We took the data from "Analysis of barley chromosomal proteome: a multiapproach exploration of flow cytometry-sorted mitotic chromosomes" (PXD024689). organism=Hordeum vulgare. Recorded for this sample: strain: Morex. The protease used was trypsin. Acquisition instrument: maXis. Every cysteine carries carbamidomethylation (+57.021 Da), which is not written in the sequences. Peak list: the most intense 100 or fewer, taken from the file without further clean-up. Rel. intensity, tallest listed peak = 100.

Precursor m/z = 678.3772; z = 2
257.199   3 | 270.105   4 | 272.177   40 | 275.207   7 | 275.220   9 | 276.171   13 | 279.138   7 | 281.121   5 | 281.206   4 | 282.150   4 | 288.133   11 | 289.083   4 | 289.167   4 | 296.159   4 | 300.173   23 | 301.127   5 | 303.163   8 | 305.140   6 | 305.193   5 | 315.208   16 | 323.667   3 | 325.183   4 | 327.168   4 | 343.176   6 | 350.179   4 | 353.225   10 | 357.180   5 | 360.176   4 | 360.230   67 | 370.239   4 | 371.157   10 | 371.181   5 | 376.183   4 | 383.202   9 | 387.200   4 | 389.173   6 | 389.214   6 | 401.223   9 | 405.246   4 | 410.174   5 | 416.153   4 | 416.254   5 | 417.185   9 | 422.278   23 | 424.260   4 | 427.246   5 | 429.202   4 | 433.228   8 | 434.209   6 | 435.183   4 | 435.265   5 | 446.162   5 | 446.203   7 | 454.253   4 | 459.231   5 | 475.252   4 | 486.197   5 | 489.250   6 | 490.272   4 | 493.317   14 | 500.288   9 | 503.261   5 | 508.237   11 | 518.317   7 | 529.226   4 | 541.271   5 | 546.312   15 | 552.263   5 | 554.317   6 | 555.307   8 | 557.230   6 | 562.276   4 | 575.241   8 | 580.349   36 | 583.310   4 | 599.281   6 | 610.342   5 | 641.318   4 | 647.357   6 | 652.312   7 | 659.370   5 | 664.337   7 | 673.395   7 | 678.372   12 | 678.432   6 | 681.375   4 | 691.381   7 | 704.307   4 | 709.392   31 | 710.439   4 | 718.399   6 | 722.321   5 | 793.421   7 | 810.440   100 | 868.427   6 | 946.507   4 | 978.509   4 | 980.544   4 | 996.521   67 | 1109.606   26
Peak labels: y2 +KK 275.21, y3 +F 422.28, y4 +A 493.32, y5 +S 580.35, y6 +E 709.39, y7 +T 810.44, y8 +W 996.52, y9 +I 1109.61, y9²⁺ 555.31, b3 +FVI 360.23, b4 +W 546.31, b5 +T 647.36, y2-H2O 257.20, y6-H2O 691.38, y7-NH3 793.42, y8-H2O 978.51, a4 518.32, precursor²⁺ 678.37, int. IW-CO 272.18, int. FK 276.17, int. IW 300.17, int. IWT 401.22, int. VIWT 500.29
Peptide candidates: {"FVIWTESAFKK": 0.99}
Mods: none; Chemical formula: C67H98N14O16; Share of listed intensity explained: 56%; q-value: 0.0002; Observed mass: 1354.740 Da